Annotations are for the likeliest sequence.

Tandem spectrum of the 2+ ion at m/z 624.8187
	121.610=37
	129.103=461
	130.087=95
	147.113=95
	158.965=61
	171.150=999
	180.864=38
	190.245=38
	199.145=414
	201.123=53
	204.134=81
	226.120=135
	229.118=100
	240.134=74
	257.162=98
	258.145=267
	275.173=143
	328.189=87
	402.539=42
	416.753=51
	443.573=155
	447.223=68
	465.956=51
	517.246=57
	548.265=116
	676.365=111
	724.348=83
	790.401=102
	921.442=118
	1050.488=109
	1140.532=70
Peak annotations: [(147.113, "y1 +K"), (275.173, "y2 +Q"), (447.223, "y4 +GD"), (548.265, "y5 +T"), (676.365, "y6 +K"), (790.401, "y7 +N"), (921.442, "y8 +M"), (1050.488, "y9 +E"), (199.145, "b2 +VV"), (328.189, "b3 +E"), (129.103, "y1-H2O"), (130.087, "y1-NH3"), (257.162, "y2-H2O"), (258.145, "y2-NH3"), (171.150, "a2"), (201.123, "internal-VE-CO"), (229.118, "internal-VE")]
Shortlist: {"VVEMNKTGDQK": "99%"}
Monoisotopic mass: 1247.6180 Da
Precursor mass error: +3.9 ppm
Matched intensity: 78%
Protein: Small ribosomal subunit protein uS19 (rpsS, A0A0B7H047)
Residues: 19-29
Precursor neutral mass: 1247.623 Da
Stretches of unproven order: G8-D9

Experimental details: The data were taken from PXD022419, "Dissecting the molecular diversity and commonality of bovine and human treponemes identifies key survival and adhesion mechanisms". Sample details: material: cell pellet. Proteins were proteolysed with trypsin. Instrument for these spectra: Q Exactive.